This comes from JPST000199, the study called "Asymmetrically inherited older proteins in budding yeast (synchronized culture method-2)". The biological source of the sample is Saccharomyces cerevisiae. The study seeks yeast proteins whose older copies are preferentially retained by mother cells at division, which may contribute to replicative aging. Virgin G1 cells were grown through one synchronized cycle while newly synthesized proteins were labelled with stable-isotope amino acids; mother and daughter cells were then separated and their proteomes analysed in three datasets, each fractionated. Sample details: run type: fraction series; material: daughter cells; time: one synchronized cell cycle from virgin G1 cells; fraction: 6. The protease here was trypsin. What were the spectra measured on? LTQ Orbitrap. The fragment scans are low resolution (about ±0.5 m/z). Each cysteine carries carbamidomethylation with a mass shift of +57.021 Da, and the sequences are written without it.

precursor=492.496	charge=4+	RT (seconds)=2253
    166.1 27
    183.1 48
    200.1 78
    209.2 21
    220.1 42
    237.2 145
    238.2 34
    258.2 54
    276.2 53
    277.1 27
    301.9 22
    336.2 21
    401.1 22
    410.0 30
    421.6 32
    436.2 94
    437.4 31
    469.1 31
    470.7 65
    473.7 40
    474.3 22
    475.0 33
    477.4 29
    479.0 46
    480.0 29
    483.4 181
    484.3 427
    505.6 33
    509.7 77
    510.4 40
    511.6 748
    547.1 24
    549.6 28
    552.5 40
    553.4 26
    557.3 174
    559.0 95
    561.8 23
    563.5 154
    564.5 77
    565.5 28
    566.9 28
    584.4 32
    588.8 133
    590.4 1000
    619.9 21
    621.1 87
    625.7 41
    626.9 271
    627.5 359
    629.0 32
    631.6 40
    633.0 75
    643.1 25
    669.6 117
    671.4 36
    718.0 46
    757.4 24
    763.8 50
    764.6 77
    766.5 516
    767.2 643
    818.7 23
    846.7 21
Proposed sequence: AQVHPPPDSTLFHEEEK[Label:13C(6)] (confidence 99%)
Chemical formula: C81[13C]6H129N23O29 | Intensity explained: 45% | Cleavages seen: 5 of 16 | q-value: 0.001 | Protein: Tricalbin-3 (TCB3, Q03640) | Protein's organism: Saccharomyces cerevisiae
Peak assignments: 590.4 = y15^3, 511.6 = y13^3, 766.5 = y13^2, 626.9 = y16-H2O^3, 563.5 = y9^2 or b11-H2O^2, 669.6 = y11^2, 436.2 = b4, 621.1 = y10^2, 200.1 = b2, 718.0 = y12^2, 437.4 = b4 iso1